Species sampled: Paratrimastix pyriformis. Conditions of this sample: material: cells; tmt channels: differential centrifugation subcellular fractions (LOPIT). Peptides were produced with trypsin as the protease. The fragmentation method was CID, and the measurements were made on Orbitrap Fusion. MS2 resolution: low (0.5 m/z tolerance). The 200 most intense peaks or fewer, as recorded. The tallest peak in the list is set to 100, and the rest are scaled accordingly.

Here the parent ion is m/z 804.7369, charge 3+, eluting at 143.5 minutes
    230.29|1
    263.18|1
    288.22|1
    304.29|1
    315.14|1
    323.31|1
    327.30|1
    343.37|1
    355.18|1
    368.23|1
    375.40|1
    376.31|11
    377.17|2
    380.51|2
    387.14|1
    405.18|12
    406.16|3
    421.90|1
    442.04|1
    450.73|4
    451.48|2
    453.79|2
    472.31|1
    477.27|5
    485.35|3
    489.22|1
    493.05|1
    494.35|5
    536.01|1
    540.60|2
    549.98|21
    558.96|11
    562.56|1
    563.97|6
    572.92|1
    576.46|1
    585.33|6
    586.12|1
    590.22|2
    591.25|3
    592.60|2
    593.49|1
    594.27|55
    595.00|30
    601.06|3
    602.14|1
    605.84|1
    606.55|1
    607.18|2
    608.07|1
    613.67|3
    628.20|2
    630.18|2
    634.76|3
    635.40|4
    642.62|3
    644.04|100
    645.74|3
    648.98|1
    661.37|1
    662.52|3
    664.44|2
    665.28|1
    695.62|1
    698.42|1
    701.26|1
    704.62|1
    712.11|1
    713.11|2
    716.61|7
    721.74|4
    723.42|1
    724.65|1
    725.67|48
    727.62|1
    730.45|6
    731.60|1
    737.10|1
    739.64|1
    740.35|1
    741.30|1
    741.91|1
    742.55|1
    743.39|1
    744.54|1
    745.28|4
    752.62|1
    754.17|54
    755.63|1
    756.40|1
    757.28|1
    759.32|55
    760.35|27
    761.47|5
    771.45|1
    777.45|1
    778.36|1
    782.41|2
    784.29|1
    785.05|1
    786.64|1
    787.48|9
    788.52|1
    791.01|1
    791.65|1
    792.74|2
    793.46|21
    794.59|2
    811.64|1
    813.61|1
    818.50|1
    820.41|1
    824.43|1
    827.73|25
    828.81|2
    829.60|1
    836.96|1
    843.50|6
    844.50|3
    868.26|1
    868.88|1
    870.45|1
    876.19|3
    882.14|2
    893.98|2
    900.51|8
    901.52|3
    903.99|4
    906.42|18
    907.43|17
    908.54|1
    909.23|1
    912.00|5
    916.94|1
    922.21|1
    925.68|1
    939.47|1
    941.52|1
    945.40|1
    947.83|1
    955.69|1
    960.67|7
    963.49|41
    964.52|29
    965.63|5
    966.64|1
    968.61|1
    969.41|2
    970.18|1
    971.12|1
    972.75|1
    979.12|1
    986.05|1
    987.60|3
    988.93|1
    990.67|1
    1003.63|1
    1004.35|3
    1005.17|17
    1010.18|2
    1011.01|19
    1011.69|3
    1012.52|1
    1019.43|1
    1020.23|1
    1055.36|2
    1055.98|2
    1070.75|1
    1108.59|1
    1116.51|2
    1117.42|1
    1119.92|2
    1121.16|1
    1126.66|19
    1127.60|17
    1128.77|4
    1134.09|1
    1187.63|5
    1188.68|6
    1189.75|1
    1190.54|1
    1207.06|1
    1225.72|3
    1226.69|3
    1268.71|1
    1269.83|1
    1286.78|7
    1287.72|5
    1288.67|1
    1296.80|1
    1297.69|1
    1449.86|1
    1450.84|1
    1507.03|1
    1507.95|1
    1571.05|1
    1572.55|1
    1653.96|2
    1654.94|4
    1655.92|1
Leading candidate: (+229.16)-IEEELGSEAVYGFPAWTQ(+0.98)R - fairly confident, 85%; or none of these - doubtful, 15%
Mods: a TMT 6/10/11-plex tag on the N-terminus and deamidation on Q18; Formula: C107[13C]4H163N24[15N]O35; Explained intensity: 60%; Bond coverage: 13 of 18; From protein: phosphopyruvate hydratase (PAPYR_1396, A0SNX4); Location: 417-435
Peak annotations: 405.18 is y3 | 591.25 is y4 | 662.52 is y5 | 759.32 is y6 | 906.42 is y7 | 963.49 is y8 | 1126.66 is y9 | 563.97 is y9^2 | 1225.72 is y10 | 613.67 is y10^2 | 730.45 is b4 | 843.50 is b5 | 900.51 is b6 | 987.60 is b7 | 558.96 is b8^2 | 1187.63 is b9 | 594.27 is b9^2 | 1286.78 is b10 | 644.04 is b10^2 | 725.67 is b11^2 | 754.17 is b12^2 | 827.73 is b13^2 | 876.19 is b14^2 | 585.33 is b9-H2O^2 | 406.16 is y3+i | 731.60 is b4+i | 760.35 is y6+i | 844.50 is b5+i | 901.52 is b6+i | 964.52 is y8+i | 1127.60 is y9+i | 1226.69 is y10+i | 1287.72 is b10+i